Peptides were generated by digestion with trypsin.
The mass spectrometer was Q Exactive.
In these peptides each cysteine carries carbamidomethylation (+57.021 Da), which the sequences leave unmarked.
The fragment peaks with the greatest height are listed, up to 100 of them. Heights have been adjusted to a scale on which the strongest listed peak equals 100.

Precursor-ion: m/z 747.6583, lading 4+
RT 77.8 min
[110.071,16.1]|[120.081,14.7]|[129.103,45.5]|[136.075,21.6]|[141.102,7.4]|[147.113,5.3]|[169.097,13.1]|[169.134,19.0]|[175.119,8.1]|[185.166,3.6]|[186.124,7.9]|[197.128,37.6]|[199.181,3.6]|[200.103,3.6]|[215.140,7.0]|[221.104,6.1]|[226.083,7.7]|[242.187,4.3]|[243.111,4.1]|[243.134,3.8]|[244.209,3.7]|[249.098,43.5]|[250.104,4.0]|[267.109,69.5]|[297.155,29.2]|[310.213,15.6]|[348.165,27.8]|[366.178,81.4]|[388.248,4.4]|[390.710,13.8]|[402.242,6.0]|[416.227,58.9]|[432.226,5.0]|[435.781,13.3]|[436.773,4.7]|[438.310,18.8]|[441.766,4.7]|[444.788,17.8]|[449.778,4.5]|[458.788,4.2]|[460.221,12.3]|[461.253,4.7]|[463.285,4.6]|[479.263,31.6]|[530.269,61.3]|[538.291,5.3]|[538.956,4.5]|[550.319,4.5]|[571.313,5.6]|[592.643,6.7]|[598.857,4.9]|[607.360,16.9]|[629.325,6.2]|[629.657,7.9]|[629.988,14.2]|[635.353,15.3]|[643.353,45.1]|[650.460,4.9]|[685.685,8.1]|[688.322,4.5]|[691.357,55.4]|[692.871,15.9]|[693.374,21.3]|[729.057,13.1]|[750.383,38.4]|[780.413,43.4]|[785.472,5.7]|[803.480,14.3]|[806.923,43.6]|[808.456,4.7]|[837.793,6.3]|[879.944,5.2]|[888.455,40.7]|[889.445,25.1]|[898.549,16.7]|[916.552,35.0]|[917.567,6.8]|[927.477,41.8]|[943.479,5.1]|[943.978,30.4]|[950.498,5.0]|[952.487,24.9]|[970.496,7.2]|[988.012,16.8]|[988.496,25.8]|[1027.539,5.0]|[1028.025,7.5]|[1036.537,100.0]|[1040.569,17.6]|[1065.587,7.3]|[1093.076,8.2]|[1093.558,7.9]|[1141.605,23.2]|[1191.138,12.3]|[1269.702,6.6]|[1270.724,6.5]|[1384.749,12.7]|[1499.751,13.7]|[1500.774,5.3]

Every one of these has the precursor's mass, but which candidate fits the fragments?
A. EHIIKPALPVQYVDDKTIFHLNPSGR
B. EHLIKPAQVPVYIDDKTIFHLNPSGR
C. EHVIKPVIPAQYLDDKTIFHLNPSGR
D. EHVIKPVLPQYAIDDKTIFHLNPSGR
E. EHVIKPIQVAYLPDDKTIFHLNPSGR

Choose C, EHVIKPVIPAQYLDDKTIFHLNPSGR. Matched b and y ions per candidate: 17 for A, 21 for B, 35 for C, 32 for D and 21 for E.

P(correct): 99%
Peak identities: 1036.537 is y18 2+; 366.178 is b3; 267.109 is b2; 530.269 is y5; 416.227 is y4; 691.357 is y18 3+; 643.353 is y6; 806.923 is y14 2+; 249.098 is b2-H2O; 780.413 is y7; 927.477 is y8; 888.455 is y15 2+; 750.383 is y13 2+; 197.128 is int(PV); 916.552 is b8; 479.263 is b4; 943.978 is y16-NH3 2+; 297.155 is int(PAQ); 348.165 is b3-H2O; 952.487 is y16 2+; 1141.605 is y10; 136.075 is Imm-Y; 693.374 is y12 2+ iso1; 169.134 is int(PV-CO); 438.310 is int(VIKP); 1040.569 is y9; 607.360 is b5; 988.012 is y17 2+; 898.549 is b8-H2O; 110.071 is Imm-H; 692.871 is y12 2+; 310.213 is int(PVI); 635.353 is y11 2+; 120.081 is Imm-F; 803.480 is b7; 390.710 is y7 2+; 1499.751 is y13; 169.097 is int(PA); 729.057 is y19 3+; 1384.749 is y12; 460.221 is int(PAQY); 1191.138 is y21 2+; 1093.076 is y19 2+; 175.119 is y1; 1028.025 is y18-NH3 2+; 141.102 is int(PA-CO); 215.140 is int(TI); 592.643 is y15 3+; 1269.702 is y11; 402.242 is b7 2+; 785.472 is b7-H2O; 571.313 is y10 2+; 538.291 is y14 3+; 879.944 is y15-NH3 2+; 943.479 is y16-H2O 2+; 1027.539 is y18-H2O 2+; 461.253 is b4-H2O; 449.778 is b8-H2O 2+; 242.187 is int(IK); 458.788 is b8 2+; 200.103 is y4-NH3 2+